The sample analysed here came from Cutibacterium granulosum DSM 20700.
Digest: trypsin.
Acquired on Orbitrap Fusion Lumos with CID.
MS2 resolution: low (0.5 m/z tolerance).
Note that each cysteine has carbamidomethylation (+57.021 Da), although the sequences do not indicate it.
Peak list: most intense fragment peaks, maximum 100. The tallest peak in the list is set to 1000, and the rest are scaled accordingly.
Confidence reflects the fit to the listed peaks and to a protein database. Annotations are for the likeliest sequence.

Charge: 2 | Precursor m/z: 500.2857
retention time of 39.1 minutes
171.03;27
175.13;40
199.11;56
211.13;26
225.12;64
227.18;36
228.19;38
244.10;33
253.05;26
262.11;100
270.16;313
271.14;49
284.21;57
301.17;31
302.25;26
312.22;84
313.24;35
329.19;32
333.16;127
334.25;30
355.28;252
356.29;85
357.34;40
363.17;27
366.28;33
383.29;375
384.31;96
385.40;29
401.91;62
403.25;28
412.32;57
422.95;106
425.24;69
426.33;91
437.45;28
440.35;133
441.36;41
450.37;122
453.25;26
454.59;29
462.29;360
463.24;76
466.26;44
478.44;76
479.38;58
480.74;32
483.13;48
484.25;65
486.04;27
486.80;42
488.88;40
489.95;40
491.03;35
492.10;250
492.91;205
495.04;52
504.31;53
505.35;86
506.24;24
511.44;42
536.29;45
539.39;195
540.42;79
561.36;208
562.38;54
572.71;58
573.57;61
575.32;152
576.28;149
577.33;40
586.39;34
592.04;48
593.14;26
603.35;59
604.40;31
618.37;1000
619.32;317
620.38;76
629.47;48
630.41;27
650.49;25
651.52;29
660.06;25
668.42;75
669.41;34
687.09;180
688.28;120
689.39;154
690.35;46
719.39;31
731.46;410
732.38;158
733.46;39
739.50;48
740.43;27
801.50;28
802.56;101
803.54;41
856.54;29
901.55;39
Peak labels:
y2 +WK	333.16
y4 +GN	504.31
y5 +A	575.32
y7 +IL	801.50
b2 +TP	199.11
b3 +I	312.22
b4 +L	425.24
a2	171.03
a3	284.21
Proposed peptides:
  TPILAGNWK (0.90)
Modified residues: none | Intensity explained: 7% | Backbone bonds with an ion: 5 of 8 | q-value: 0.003